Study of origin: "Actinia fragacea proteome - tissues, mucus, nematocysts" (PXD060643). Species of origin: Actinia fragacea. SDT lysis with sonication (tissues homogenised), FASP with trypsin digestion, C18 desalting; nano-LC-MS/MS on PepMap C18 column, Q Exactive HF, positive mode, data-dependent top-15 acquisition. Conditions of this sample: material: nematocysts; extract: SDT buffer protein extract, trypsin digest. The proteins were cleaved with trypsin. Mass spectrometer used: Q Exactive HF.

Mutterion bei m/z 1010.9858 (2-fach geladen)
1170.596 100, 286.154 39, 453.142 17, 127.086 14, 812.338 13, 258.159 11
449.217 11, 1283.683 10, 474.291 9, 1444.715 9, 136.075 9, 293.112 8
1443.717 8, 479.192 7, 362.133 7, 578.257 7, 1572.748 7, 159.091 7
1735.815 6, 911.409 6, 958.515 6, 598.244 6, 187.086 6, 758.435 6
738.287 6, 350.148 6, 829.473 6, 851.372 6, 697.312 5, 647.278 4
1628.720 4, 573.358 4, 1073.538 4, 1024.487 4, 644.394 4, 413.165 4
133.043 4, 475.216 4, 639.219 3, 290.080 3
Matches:
- VWYEC[Carbamidomethyl]IPDEANAVDVLK (very strong, 99%)
Chemical formula: C91H137N21O29S; Calculated monoisotopic mass: 2019.9612 Da; Error: -2.0 ppm; Cleavages seen: 12 of 16; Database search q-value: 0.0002; Source protein: Cuticle collagen 1-like (LOC116299669, A0A6P8IDG1); Position in protein: 254-270
Interpreted peaks: 133.043 is imm C(cam); 136.075 is imm Y; 159.091 is imm W; 258.159 is a2; 286.154 is b2; 290.080 is internal EC[Carbamidomethyl]; 293.112 is internal YE; 350.148 is internal WY; 413.165 is internal PDEA; 449.217 is b3; 453.142 is internal YEC[Carbamidomethyl]; 474.291 is y4; 479.192 is internal WYE; 573.358 is y5; 578.257 is b4; 598.244 is internal PDEANA; 639.219 is internal WYEC[Carbamidomethyl]; 644.394 is y6; 738.287 is b5; 758.435 is y7; 829.473 is y8; 851.372 is b6; 958.515 is y9; 1073.538 is y10; 1170.596 is y11; 1283.683 is y12; 1443.717 is y13; 1444.715 is y13 iso1; 1572.748 is y14; 1735.815 is y15